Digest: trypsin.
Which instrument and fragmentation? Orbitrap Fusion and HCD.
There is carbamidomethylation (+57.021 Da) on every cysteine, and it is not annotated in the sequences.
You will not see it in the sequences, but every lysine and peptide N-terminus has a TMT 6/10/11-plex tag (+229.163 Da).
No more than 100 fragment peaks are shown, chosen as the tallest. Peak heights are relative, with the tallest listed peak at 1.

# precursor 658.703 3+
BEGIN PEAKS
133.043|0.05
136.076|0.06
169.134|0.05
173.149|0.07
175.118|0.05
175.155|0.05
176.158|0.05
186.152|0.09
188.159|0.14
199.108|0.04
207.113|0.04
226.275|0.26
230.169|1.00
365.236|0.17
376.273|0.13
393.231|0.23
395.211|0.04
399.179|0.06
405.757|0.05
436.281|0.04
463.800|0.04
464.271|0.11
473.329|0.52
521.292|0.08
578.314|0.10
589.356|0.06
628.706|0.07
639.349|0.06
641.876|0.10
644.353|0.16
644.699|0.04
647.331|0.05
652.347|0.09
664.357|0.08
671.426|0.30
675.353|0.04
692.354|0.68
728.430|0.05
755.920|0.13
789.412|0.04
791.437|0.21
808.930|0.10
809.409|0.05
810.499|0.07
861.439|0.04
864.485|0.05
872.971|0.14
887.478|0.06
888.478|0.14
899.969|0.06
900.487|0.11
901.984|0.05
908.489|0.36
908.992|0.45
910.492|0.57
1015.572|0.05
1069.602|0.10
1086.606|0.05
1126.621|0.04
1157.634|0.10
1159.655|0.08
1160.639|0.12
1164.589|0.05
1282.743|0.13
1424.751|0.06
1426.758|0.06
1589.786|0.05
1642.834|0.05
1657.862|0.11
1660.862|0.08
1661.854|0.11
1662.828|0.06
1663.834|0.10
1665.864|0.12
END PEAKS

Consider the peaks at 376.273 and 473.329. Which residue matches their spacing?
The observed gap, 97.056, agrees with the residue mass of proline (P), 97.053.

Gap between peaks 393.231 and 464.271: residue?
A difference of 71.040 is observed; it matches alanine (A), residue mass 71.037.

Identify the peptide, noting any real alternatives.
YAGGNPVCVRPTPK
ID confidence: confident, 99%

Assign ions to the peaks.
133.043 imm(C(cam))
136.076 imm(Y)
230.169 cleaved tag
365.236 a1
376.273 y1
393.231 b1
405.757 y5-NH3++
436.281 a2
463.800 y6++
464.271 b2
473.329 y2
521.292 b3
578.314 b4
641.876 y9++
652.347 b10++
664.357 a5
671.426 y4
692.354 b5
755.920 y12++
789.412 b6
791.437 y13++
810.499 y5-NH3
888.478 b7
1069.602 y7-NH3
1282.743 y9

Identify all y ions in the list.
y1, y2, y4, y6, y9, y12 and y13.